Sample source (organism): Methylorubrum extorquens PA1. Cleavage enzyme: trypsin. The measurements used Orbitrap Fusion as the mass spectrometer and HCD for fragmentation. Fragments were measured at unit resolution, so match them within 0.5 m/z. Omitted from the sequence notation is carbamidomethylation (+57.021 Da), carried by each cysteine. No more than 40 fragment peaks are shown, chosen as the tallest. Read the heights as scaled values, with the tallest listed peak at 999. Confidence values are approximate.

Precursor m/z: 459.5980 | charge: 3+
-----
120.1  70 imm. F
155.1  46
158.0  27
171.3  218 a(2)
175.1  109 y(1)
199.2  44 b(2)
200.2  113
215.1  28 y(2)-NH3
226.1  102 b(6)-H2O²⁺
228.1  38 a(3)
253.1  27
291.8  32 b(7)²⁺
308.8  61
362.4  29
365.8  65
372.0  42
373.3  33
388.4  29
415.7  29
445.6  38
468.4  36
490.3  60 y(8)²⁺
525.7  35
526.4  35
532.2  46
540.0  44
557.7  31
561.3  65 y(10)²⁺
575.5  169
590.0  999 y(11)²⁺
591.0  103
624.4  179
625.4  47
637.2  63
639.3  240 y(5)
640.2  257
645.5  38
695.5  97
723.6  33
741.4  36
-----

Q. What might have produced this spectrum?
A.
* VVGAAALRPFYGR - 99%

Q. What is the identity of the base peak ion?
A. m/z 590.0 represents y(11)²⁺, namely the last 11 residues (GAAALRPFYGR), charge 2+.

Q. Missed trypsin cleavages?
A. The peptide contains none.

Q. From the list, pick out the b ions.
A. b2 and b7.